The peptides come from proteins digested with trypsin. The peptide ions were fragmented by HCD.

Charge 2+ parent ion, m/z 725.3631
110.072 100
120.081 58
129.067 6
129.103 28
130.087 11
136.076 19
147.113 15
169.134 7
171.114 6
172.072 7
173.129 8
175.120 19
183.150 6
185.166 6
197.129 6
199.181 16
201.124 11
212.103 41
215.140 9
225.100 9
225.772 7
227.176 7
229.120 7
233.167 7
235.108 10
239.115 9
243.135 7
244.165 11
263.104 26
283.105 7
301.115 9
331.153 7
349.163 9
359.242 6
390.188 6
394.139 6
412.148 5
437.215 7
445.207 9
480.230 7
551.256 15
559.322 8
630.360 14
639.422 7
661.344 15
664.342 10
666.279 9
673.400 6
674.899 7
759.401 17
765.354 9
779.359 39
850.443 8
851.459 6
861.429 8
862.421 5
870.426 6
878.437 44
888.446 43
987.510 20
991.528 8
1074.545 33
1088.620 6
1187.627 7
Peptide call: FDLSVEEAAELAR, probability 99%
Mods: none; Calculated monoisotopic mass: 1448.7147 Da; Bonds covered: 9 of 12; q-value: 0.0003; Precursor neutral mass: 1448.712 Da
Ions assigned: 120.08 immonium F; 175.12 y1; 235.11 a2; 263.10 b2; 359.24 y3; 445.21 b4-H2O; 559.32 y5; 630.36 y6; 759.40 y7; 870.43 y8-H2O; 888.45 y8; 987.51 y9; 1074.55 y10; 1187.63 y11